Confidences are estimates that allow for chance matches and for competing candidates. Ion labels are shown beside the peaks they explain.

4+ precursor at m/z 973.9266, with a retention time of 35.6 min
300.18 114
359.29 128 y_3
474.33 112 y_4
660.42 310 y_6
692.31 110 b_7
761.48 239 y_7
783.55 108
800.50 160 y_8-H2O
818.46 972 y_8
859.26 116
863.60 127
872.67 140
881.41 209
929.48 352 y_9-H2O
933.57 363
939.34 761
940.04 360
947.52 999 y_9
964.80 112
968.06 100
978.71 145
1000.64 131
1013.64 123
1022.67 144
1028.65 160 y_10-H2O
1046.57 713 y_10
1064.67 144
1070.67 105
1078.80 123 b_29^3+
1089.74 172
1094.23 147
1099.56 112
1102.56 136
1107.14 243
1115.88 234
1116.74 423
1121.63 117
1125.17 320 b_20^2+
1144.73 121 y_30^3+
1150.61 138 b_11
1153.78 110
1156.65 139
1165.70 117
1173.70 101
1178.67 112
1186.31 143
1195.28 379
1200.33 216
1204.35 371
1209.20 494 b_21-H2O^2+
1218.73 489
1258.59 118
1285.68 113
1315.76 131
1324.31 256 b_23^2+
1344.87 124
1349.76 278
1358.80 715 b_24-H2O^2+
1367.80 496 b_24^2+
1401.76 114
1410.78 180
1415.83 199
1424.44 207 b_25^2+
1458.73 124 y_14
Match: EGAFGDDPFVDHRC(+57.02)PEC(+57.02)GTTWPDSIVEGTGEDAIR
Certainty: 90%
Modified residues: carbamidomethylation on C14 and carbamidomethylation on C17; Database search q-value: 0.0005

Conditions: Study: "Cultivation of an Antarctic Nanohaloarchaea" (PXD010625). Sample conditions: run type: fraction series; organism: Candidatus Nanohaloarchaeum antarcticus with Halorubrum lacusprofundi (enrichment co-culture); material: cells (whole cell protein extract); extract: SDS-PAGE gel slice, in-gel trypsin digest; fraction: gel slice 52-95 kDa. The proteins were cleaved with trypsin. Instrument of acquisition: Orbitrap Fusion Lumos. Fragments were measured at unit resolution, so match them within 0.5 m/z.